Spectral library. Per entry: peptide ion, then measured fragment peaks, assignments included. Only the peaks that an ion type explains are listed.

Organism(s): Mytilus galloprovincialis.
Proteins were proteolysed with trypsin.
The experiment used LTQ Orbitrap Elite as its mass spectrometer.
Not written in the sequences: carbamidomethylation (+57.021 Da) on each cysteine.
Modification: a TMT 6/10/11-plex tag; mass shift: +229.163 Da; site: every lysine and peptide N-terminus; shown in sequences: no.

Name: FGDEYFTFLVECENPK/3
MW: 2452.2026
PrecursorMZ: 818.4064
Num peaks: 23
102.055 5 imm. E
120.081 100 imm. F
133.042 7 imm. C(cam)
136.075 24 imm. Y
230.170 37 whole tag
290.080 7 EC internal
376.274 28 y1
473.328 91 y2
549.286 28 b3
587.369 15 y3
650.330 9 a4
678.327 81 b4
716.408 8 y4
813.394 22 a5
841.390 84 b5
876.440 9 y5
960.461 12 a6
988.457 41 b6
1005.479 9 y6
1071.494 45 b7-H2O
1089.510 39 b7
1208.573 9 a8
1236.573 21 b8
Est. probability: 99%